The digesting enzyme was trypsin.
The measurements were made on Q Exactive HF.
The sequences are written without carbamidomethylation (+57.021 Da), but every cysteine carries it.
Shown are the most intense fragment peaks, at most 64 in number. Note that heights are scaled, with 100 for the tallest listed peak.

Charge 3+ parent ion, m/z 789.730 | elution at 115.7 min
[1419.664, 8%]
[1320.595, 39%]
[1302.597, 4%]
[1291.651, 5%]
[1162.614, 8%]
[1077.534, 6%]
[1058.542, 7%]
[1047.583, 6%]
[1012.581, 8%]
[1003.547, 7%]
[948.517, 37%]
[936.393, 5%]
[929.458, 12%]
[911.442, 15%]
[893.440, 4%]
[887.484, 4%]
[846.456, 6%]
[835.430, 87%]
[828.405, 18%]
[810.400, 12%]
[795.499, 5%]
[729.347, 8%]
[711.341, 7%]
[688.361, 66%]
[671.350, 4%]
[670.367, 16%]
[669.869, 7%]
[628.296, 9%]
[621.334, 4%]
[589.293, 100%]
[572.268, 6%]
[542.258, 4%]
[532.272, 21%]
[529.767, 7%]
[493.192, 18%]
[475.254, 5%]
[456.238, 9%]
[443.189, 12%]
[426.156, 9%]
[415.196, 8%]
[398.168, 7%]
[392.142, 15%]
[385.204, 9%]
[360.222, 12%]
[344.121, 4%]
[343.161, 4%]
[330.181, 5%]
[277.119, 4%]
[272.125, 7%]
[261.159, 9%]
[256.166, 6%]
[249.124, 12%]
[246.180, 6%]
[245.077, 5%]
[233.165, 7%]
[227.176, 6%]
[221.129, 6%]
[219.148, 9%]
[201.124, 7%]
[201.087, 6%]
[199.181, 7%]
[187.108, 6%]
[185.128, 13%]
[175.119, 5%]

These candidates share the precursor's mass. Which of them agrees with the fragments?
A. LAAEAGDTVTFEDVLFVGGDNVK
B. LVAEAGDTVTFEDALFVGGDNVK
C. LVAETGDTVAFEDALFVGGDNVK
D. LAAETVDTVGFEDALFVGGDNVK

Answer: A
Series b and y, matched ions: 21 for A, 9 for B, 9 for C and 12 for D.

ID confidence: 99%
Annotated peaks: 589.293 is y6 | 835.430 is y8 | 688.361 is y7 | 1320.595 is b13 | 948.517 is y9 | 532.272 is y5 | 828.405 is b9 | 493.192 is TFED internal | 911.442 is b10-H2O | 392.142 is FED internal | 185.128 is b2 | 360.222 is y3 | 810.400 is b9-H2O | 929.458 is b10 | 249.124 is TF internal | 385.204 is b4 | 261.159 is LF internal | 456.238 is b5 | 628.296 is b7 | 1419.664 is b14 | 1162.614 is y11 | 729.347 is b8 | 201.124 is TV internal | 233.165 is LF-CO internal | 272.125 is AAE internal | 1047.583 is y10 | 246.180 is y2 | 221.129 is TF-CO internal | 256.166 is b3 | 201.087 is AE internal | 572.268 is y6-NH3 | 245.077 is ED internal | 1291.651 is y12 | 475.254 is y4 | 1302.597 is b13-H2O | 277.119 is FE internal | 343.161 is AAEA internal | 344.121 is GGDN internal